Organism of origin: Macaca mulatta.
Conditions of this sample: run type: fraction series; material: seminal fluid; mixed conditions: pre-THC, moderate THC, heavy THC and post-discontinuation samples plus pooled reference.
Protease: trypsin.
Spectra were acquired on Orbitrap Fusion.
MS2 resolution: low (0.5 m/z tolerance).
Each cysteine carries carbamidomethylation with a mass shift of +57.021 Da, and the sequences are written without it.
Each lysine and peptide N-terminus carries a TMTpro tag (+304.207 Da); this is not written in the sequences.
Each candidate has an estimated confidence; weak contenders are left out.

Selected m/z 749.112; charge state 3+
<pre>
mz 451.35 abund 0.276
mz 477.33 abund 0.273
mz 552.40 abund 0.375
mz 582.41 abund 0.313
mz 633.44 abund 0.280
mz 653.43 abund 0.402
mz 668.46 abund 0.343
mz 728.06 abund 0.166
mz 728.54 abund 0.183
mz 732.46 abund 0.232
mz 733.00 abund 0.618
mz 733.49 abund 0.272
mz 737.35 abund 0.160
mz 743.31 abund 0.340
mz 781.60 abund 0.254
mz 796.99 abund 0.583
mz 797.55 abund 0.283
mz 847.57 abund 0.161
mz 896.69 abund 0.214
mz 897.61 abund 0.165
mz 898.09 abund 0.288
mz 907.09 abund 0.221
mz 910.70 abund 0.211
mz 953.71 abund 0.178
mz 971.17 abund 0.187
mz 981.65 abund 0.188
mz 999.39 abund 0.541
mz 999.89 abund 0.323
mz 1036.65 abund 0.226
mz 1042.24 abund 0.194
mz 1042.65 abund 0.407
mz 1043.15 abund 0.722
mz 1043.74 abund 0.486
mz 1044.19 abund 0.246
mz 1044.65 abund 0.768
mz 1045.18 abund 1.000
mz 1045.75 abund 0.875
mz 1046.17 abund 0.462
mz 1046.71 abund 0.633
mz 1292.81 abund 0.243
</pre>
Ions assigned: y1 451.35; b3^2+ 477.33; y2 552.40; b5^2+ 582.41; y3 653.43; b7^2+ 668.46; b8^2+ 733.00; precursor-H2O^3+ 743.31; y4 781.60; b9^2+ 796.99; b10^2+ 847.57; y5 910.70; b3 953.71; y6 981.65; y9 1292.81
Suggested sequence: ESKPLTAEQTTK
Confidence in the match: confident, 99%
Mods: only the fixed ones; Elemental formula: C80[13C]21H172N18[15N]6O31; Theoretical neutral mass: 2244.3147 Da; Intensity explained: 33%; Bonds covered: 8 of 11; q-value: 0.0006; Source protein: Fibronectin (FN1, G7N8U7); Position in protein: 985-996; Order taken from the database: E1-K3, P4-L5